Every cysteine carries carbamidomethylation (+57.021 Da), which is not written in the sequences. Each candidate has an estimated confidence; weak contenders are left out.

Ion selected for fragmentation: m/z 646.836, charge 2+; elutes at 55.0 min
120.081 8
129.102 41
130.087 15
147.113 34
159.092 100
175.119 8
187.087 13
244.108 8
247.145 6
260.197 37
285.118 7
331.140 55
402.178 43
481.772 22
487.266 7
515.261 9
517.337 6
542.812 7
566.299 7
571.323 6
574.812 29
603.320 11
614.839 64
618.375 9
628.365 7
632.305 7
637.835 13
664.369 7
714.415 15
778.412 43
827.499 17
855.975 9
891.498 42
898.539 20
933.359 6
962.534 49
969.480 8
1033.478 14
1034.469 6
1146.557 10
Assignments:
y1-H2O 129.102
y1-NH3 130.087
y1 147.113
imm W 159.092
int(GW) 244.108
y2 260.197
b3 331.140
b4 402.178
y8²⁺ 481.772
a5 487.266
b5 515.261
y4 517.337
y9-CH4SO²⁺ 542.812
y9-NH3²⁺ 566.299
y10-CH4SO²⁺ 571.323
y9²⁺ 574.812
y10²⁺ 603.320
precursor-CH4SO²⁺ 614.839
precursor-H2O²⁺ 637.835
y5 664.369
y6-CH4SO 714.415
y6 778.412
y7-CH4SO 827.499
y7 891.498
y8-CH4SO 898.539
y8 962.534
b9-CH4SO 969.480
b9 1033.478
b10 1146.557
Ranked matches:
- SGWALNM(+15.99)KELK	0.99
PTMs: oxidation on M7
Calculated monoisotopic mass: 1291.6595 Da
From protein: Tyrosine-protein kinase CSK (CSK, P41240)
Residues: 186-196
Protein's organism: Homo sapiens
Measured neutral mass: 1291.657 Da
Stretches of unproven order: K8-E9

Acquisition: The sample was sourced from Homo sapiens. Conditions of this sample: material: cultured breast cancer cells. The peptides result from digestion with trypsin. Precursors were fragmented using HCD.